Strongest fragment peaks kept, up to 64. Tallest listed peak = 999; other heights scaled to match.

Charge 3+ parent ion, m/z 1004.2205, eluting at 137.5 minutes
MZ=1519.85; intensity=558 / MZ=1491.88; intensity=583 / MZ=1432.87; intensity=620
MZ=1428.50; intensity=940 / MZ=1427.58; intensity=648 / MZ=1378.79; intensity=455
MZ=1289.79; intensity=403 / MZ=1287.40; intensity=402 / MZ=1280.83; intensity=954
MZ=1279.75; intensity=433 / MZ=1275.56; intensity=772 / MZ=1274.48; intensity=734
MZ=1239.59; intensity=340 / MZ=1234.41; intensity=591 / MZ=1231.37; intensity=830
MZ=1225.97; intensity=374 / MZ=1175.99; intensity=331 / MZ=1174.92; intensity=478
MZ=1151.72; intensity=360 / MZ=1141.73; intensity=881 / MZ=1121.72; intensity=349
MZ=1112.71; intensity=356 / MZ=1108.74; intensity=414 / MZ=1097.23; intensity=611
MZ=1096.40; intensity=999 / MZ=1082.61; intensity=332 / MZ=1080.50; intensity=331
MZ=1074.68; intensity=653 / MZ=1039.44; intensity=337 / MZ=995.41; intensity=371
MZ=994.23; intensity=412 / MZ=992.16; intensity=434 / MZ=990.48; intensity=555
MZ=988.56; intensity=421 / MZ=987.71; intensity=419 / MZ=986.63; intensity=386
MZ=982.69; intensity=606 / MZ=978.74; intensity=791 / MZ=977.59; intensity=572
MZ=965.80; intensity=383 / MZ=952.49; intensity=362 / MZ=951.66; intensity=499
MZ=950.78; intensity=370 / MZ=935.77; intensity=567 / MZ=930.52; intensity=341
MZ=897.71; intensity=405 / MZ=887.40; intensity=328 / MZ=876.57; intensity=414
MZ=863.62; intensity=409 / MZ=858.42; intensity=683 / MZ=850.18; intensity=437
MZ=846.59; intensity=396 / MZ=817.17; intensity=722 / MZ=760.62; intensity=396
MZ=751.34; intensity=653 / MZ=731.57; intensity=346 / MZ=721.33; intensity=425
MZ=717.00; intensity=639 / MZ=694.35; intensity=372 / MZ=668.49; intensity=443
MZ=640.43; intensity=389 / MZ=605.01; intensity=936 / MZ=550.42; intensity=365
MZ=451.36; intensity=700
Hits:
1. [+304.2071]-LDNASAFQGAVISPH[+57.0215]YDSLLVK[+304.2071] (good, 90%)
Error: -0.8 ppm
Intensity explained: 35%
Backbone bonds with an ion: 13 of 21
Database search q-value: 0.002
Protein's organism: Homo sapiens
Residues the ladder does not order: L1-D2, N3-A6, F7-Q8, G9-A10, P14-H15, S18-L19
Identified fragments: 1280.83 is b21++; 1141.73 is y7+; 1231.37 is b20++; 978.74 is y6+; 817.17 is y11++; 451.36 is y1+; 1074.68 is b17++; 1432.87 is y9+; 1491.88 is b12+; 935.77 is b15++; 1519.85 is y10+; 1174.92 is b19++; 1378.79 is b11+; 1279.75 is b10+; 876.57 is b6+; 863.62 is y5+; 550.42 is y2+; 1151.72 is b8+; 930.52 is y14++; 1239.59 is y20++

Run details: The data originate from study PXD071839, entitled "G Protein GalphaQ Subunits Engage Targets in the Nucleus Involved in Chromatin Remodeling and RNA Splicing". This sample is of Homo sapiens origin. The sample: strain: HEK293A; material: cells; extract: streptavidin pulldown of biotinylated proteins; multiplexed conditions: Galphaq(Q209L)-TurboID, Galphaq(wild type)-TurboID, TurboID-CaaX control. The enzyme used for digestion was trypsin. Which instrument and fragmentation? Orbitrap Fusion and CID. Fragment m/z values are accurate only to about 0.5.